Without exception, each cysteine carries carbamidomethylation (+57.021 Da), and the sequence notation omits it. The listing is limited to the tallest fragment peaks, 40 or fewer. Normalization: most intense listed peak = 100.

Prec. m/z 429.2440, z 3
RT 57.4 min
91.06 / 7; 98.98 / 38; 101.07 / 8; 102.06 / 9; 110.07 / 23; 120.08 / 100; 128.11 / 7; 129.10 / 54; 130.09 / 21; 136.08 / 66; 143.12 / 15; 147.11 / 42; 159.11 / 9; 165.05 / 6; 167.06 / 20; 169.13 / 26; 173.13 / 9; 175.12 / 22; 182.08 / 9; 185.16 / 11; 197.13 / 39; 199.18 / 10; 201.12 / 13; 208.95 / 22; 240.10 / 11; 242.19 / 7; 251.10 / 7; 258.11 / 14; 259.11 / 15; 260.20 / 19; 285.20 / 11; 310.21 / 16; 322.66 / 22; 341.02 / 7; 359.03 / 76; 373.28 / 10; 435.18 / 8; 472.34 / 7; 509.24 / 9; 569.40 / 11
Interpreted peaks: y(1) +K (147.11) | y(2) +L (260.20) | y(3) +I (373.28) | y(4) +V (472.34) | y(5) +P (569.40) | y(5)^2 (285.20) | y(1)-18 (129.10) | y(1)-17 (130.09) | y(2)-18 (242.19) | internal PVI (310.21) | immonium F (120.08) | immonium Y (136.08)
ID: YKDYFPVILK 99%
Mods: none; Calculated monoisotopic mass: 1284.7118 Da; Share of listed intensity explained: 44%; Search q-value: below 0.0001; Protein match: Melanoma-associated antigen C2 (MAGEC2, Q9UBF1); Protein's organism: Homo sapiens

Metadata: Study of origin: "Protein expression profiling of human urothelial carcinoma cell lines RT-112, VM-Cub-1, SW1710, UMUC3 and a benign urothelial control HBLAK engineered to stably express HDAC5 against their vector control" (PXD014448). Biological source: Homo sapiens. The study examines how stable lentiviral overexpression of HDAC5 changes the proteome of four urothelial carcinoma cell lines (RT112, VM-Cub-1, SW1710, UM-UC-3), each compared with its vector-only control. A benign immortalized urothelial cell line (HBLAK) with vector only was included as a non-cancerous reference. The sample: strain: UM-UC-3; material: cultured cells; genotype: HDAC5 overexpression (lentiviral); health: urothelial carcinoma; medium: DMEM GlutaMAX with 10% fetal calf serum. Enzyme: trypsin. Peptides were fragmented with HCD and the spectra were recorded on Q Exactive.